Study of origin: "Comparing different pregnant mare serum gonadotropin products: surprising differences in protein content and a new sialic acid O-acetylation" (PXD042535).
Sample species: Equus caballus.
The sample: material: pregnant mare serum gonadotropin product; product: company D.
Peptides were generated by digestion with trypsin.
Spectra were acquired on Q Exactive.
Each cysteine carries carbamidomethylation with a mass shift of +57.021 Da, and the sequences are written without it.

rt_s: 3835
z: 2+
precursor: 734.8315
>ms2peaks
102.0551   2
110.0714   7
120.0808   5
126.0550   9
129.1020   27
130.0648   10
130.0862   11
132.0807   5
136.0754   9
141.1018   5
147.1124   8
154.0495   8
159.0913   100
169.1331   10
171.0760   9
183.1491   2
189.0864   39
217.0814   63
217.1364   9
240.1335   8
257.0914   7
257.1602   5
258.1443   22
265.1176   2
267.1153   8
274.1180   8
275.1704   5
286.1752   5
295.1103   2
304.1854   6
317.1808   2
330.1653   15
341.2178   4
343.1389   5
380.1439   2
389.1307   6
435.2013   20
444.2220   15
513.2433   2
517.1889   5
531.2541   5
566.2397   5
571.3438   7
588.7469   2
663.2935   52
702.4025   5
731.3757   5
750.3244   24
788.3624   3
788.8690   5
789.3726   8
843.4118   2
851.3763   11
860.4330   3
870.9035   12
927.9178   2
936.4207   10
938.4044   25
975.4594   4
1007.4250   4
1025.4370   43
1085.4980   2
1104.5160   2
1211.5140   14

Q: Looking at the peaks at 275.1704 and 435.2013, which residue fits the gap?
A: They sit 160.0309 apart, and that matches cysteine (C) with carbamidomethylation (residue mass 160.0306).

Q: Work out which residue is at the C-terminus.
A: K, that is, lysine.

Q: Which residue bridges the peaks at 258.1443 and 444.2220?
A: It works out to 186.0777, which fits tryptophan (W) (residue mass 186.0793).

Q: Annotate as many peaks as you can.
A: 147.1124 y(1) +K, 275.1704 y(2) +Q, 435.2013 y(3) +C, 566.2397 y(4) +M, 663.2935 y(5) +P, 750.3244 y(6) +S, 851.3763 y(7) +T, 938.4044 y(8) +S, 1025.4370 y(9) +S, 1211.5140 y(10) +W, 258.1443 b(3) +SGI, 444.2220 b(4) +W, 531.2541 b(5) +S, 129.1020 y(1)-H2O, 130.0862 y(1)-NH3, 257.1602 y(2)-H2O, 1007.4250 y(9)-H2O, 240.1335 b(3)-H2O, 513.2433 b(5)-H2O, 788.3624 b(8)-H2O, 171.0760 int. ST-H2O, 189.0864 int. ST, 274.1180 int. WS, 389.1307 int. PMC, 517.1889 int. PMCQ, 159.0913 immonium W

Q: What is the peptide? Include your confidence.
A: SGIWSSTSPMCQK (prob. 99%)